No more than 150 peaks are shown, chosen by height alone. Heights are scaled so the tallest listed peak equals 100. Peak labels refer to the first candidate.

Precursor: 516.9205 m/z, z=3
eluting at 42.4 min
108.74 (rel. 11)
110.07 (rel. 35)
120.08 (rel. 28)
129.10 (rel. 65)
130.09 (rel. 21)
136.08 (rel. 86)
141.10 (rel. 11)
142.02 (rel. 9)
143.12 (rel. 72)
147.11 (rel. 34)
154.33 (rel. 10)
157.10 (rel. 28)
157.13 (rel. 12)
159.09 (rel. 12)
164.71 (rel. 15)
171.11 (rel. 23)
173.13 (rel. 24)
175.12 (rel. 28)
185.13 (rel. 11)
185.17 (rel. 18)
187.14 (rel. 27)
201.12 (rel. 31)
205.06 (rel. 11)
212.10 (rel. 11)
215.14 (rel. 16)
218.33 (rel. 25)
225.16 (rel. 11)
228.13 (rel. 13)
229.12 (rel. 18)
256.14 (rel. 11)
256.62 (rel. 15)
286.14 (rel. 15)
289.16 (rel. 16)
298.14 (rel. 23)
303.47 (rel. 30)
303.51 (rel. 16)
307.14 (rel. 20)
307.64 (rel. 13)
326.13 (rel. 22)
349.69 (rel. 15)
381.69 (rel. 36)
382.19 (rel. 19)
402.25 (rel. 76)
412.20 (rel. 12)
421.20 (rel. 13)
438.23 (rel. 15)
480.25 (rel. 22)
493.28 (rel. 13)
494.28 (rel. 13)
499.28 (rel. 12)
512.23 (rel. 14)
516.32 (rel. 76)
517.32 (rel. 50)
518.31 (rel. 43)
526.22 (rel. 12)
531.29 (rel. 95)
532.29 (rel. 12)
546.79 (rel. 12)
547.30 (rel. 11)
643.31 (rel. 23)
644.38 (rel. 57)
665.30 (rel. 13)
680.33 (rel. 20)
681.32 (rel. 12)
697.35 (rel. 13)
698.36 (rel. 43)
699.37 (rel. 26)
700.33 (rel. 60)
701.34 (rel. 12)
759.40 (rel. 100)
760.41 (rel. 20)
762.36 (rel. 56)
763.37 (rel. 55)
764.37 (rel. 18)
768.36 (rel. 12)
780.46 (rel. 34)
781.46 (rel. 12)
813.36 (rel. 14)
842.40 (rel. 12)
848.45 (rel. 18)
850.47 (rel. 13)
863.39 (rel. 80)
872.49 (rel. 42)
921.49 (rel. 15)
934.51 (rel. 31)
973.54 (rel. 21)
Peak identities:
y1 +R: 175.12
y2 +N: 289.16
y3 +L: 402.25
y4 +E: 531.29
y5 +L: 644.38
y6 +D: 759.40
y7 +L: 872.49
y8 +T: 973.54
b2 +M(+15.99)G: 205.06
b3-CH4SO: 212.10
b5-CH4SO: 512.23
H immonium: 110.07
Y immonium: 136.08
y6 M+1: 760.41
Potential peptides:
- M(+15.99)GAYHTLDLELNR (confidence 99%)
Mods: oxidation on M1
Calculated mass: 1547.7402 Da
Precursor mass error: -0.4 ppm
Share of listed intensity explained: 27%
Source protein: Protein pelota (pelo, P48612)
Stretches of unproven order: M1-G2, A3-H5

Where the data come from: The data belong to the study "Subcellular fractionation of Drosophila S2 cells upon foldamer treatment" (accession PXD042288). The specimen is from Drosophila melanogaster. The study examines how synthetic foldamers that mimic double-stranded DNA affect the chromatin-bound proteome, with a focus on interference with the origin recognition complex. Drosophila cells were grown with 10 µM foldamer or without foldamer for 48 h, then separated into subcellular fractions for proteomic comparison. Recorded for this sample: material: cultured cells; medium: Schneider's Drosophila medium; time: 48 h. The peptides result from digestion with trypsin. The instrument in this experiment was Q Exactive HF; ions were fragmented by HCD.